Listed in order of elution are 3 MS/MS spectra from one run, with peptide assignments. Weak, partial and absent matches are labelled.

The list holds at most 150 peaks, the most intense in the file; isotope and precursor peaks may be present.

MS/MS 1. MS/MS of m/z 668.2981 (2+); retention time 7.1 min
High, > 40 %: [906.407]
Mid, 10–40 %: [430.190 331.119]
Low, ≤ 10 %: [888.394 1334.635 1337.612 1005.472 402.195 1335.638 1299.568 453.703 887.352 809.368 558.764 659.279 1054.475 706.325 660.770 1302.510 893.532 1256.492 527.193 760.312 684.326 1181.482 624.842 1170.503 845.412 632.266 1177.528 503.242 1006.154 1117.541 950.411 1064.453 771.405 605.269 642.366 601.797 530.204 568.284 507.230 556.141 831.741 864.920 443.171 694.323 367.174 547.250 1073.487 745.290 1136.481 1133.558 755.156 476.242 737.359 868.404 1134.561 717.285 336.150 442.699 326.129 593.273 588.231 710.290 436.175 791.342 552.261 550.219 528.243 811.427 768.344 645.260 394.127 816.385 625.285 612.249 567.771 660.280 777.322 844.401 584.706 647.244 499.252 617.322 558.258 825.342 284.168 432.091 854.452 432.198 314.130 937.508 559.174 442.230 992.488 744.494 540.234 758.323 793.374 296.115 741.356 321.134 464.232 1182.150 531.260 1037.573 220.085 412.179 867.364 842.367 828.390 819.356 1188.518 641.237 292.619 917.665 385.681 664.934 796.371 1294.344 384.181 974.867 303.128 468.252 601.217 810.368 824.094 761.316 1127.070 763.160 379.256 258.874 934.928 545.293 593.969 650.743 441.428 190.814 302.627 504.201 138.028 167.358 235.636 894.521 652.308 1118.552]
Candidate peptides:
- SDQVPDTESETK 80%
Peak identities: 303.128 [a(3)] | 331.119 [b(3)] | 402.195 [a(4)] | 412.179 [b(4)-H2O] | 430.190 [b(4)] | 453.703 [y(8)^2] | 464.232 [y(4)] | 503.242 [y(9)^2] | 530.204 [internal PDTES] | 558.258 [y(10)-H2O^2] | 558.764 [y(10)-NH3^2] | 593.273 [y(5)] | 694.323 [y(6)] | 791.342 [y(7)-H2O] | 809.368 [y(7)] | 810.368 [y(7) iso1] | 888.394 [y(8)-H2O] | 906.407 [y(8)] | 1005.472 [y(9)]

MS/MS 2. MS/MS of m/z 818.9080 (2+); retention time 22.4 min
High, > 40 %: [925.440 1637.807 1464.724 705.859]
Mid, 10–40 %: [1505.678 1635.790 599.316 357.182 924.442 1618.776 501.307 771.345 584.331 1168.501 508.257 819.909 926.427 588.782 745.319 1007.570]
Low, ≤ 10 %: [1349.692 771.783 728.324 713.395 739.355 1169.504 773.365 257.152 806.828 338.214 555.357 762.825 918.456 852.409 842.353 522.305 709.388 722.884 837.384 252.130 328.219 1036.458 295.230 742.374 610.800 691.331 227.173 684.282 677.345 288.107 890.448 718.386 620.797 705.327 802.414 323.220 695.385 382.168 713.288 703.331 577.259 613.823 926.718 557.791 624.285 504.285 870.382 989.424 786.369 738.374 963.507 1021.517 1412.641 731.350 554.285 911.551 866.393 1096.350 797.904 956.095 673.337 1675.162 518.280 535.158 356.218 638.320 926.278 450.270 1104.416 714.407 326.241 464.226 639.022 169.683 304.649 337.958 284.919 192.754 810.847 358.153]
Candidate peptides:
- LLELDQPPKADEDPG 98%
Peak identities: 227.173 [b(2)] | 328.219 [a(3)] | 338.214 [b(3)-H2O] | 356.218 [b(3)] | 584.331 [b(5)] | 925.440 [y(9)] | 1036.458 [y(10)-NH3] | 1168.501 [y(11)] | 1169.504 [y(11) iso1] | 1349.692 [b(12)] | 1464.724 [b(13)]

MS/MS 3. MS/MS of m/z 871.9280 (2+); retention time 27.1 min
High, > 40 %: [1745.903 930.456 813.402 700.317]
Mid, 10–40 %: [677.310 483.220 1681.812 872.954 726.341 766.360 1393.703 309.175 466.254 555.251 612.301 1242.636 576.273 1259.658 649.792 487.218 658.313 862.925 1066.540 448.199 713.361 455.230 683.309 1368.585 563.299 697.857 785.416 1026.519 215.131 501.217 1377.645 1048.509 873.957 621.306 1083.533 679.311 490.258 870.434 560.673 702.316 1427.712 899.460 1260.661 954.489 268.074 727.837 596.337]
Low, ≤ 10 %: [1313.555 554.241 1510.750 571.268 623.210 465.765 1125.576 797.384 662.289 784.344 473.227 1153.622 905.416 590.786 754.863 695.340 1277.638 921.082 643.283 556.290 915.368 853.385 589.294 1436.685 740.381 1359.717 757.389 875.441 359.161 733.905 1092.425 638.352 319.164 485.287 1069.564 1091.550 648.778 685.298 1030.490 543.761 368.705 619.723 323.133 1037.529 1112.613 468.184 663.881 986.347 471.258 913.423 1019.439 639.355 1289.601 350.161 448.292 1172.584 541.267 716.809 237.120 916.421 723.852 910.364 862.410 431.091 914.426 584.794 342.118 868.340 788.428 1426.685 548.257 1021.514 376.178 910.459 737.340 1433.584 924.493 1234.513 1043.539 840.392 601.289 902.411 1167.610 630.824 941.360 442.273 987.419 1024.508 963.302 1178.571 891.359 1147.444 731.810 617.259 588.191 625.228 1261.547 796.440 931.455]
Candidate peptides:
- EELEAQLGPVTQETQA 85%
Peak identities: 319.164 [y(3)] | 448.199 [y(4)] | 473.227 [a(4)] | 487.218 [internal QETQ] | 501.217 [b(4)] | 554.241 [b(5)-H2O] | 576.273 [y(5)] | 677.310 [y(6)] | 700.317 [b(6)] | 813.402 [b(7)] | 853.385 [b(8)-NH3] | 862.925 [p-H2O^2] | 913.423 [y(9)-NH3] | 914.426 [y(9)-NH3 iso1] | 930.456 [y(9)] | 931.455 [y(9) iso1] | 1026.519 [y(10)-NH3] | 1043.539 [y(10)] | 1066.540 [b(10)] | 1167.610 [b(11)] | 1242.636 [y(12)] | 1277.638 [b(12)-H2O]

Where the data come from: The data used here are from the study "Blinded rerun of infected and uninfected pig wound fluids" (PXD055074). The specimen is from Sus scrofa domesticus. Sample details: material: wound fluid from dressing; time: 24 hours post infection (day 1); extract: endogenous peptides (30 kDa filtrate). Digest: trypsin. Instrument of acquisition: timsTOF HT.